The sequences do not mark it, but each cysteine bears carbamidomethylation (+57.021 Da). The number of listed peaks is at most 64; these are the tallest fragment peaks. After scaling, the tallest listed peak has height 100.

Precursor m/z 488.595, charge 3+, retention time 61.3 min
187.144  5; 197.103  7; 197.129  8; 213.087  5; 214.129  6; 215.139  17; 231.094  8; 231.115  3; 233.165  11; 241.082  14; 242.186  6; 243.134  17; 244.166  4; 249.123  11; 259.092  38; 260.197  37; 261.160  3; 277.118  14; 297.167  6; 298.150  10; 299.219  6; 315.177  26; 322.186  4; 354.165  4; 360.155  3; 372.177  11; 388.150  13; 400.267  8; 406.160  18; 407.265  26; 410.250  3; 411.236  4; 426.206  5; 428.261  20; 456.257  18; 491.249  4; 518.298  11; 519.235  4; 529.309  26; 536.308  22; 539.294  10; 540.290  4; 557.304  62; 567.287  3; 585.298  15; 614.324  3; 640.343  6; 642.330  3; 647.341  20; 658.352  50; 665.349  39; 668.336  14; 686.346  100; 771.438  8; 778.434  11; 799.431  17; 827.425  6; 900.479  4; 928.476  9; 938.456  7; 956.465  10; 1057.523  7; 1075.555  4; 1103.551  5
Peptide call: TGRLEELEEFLK (prob. 0.99)
Mods: none; Chemical formula: C65H106N16O22; Share of listed intensity explained: 85%; Cleavages seen: 8 of 11; Taxon: Leishmania mexicana; Order not shown by the fragments: T1-R3, L11-K12
Fragment annotation: b6 686.346, b5 557.304, a6 658.352, y5 665.349, int. EE 259.092, y2 260.197, b3 315.177, a5 529.309, y3 407.265, y4 536.308, y5-H2O 647.341, b4 428.261, int. EEF 406.160, int. GRLE 456.257, int. LE-CO 215.139, int. LE 243.134, b7 799.431, b6-H2O 668.336, int. EE-H2O 241.082, int. EF 277.118, int. EEF-H2O 388.150, int. EF-CO 249.123, int. FL-CO 233.165, y6 778.434, y4-H2O 518.298, int. LEE 372.177, b5-H2O 539.294, b3-NH3 298.150, b8 928.476, a4 400.267, a7 771.438, b9 1057.523, b3-H2O 297.167, int. GR 214.129, y2-H2O 242.186, b4-NH3 411.236, int. LEE-H2O 354.165, a8 900.479, int. FL 261.160, b4-H2O 410.250

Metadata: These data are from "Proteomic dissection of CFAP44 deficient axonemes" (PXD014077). The origin of the sample is Leishmania mexicana MHOM/GT/2001/U1103. Conditions of this sample: strain: MHOM/GT/2001/U1103 Cas9 T7; material: flagellar skeletons (axonemes) of promastigotes; genotype: parental (Cas9 T7); extract: detergent- and salt-insoluble flagellar skeleton fraction. The proteins had been digested by trypsin. Acquired on Q Exactive with HCD.